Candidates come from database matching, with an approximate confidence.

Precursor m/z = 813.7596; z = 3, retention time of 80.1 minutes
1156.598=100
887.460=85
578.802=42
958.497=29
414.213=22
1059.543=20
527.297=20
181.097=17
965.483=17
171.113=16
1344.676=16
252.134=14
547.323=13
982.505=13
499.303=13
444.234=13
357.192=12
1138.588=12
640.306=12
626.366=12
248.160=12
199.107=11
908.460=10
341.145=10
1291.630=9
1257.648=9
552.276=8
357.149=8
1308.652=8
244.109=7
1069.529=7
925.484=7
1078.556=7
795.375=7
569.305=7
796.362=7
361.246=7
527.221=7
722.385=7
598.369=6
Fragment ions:
y2 248.160
y3 361.246
y4 547.323
y7 887.460
y7^2+ 444.234
y8 958.497
y9 1059.543
y10 1156.598
y10^2+ 578.802
y11 1257.648
y12 1344.676
b2 171.113
b3 357.192
b4 414.213
b5 527.297
b6 626.366
b9 925.484
b10 982.505
y10-H2O 1138.588
b9-NH3 908.460
b10-NH3 965.483
b11-NH3 1078.556
a5 499.303
a6 598.369
TP-H2O internal 181.097
TP internal 199.107
WG internal 244.109
PNE internal 341.145
NNAG internal 357.149
PNEW internal 527.221
PNEWL internal 640.306
Leading candidate: GLWGLVNNAGISTPTAPNEWLTK (confident)
Calculated monoisotopic mass: 2438.2594 Da
Precursor error: -1.0 ppm
Explained intensity: 89%
Backbone bonds with an ion: 16 of 22
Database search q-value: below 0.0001
Protein match: Retinol dehydrogenase 16 (all-trans) (RDH16, A0A3Q1N166)
Position in protein: 128-150

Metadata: The sample is from Bos taurus. Experimental condition: strain: German Holstein; material: kidney cortex and medulla; medium: total mixed ration, 15% crude protein. The protein sample was treated with trypsin for digestion. MS used: Q Exactive HF.